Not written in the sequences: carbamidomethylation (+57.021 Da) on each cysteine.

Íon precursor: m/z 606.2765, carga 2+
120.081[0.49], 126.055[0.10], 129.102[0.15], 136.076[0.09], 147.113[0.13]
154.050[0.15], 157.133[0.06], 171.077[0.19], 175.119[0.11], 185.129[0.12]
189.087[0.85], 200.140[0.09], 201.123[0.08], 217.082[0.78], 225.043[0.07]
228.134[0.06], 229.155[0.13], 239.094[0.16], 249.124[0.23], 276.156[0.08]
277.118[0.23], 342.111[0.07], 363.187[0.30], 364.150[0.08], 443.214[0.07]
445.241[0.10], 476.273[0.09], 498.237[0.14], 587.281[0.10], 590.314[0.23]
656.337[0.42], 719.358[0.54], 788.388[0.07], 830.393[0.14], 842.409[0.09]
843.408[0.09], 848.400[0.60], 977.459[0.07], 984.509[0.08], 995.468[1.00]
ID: SEFEQ(+0.98)NLSEK (confidence 0.95)
Mods: deamidation on Q5 | Calculated monoisotopic mass: 1210.5354 Da | From protein: MICOS complex subunit MIC60 (IMMT, Q16891) | Protein positions: 507-516 | Protein's organism: Homo sapiens | Observed mass: 1210.538 Da
Ions assigned:
y1: 147.113
y2: 276.156
y3: 363.187
y4: 476.273
y5: 590.314
y6: 719.358
y7: 848.400
y8: 995.468
y8++: 498.237
b2: 217.082
b3: 364.150
y1-H2O: 129.102
y7-H2O: 830.393
y8-H2O: 977.459
a2: 189.087
int NL-CO: 200.140
int LS: 201.123
int NL: 228.134
int EF-CO: 249.124
int EF: 277.118
imm F: 120.081

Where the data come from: The sample was sourced from Homo sapiens. The proteins underwent trypsin digestion. The fragmentation method was HCD.